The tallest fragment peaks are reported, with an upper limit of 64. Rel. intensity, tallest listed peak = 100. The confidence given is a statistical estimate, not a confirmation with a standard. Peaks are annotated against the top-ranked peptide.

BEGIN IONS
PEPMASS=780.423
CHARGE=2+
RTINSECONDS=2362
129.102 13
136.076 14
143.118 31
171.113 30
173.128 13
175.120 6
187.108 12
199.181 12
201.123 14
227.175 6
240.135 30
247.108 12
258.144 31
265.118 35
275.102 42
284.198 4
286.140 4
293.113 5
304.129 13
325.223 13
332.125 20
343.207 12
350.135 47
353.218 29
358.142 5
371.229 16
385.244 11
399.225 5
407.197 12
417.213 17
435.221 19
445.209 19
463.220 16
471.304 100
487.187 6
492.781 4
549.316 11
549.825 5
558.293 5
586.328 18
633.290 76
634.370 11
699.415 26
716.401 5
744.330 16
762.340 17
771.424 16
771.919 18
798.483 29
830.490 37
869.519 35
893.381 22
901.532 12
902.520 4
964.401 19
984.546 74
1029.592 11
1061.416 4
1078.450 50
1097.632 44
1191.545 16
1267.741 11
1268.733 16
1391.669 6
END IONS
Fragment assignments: no assignments
Peptide: no confident match

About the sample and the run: Proteolytic enzyme: trypsin. Run on Q Exactive.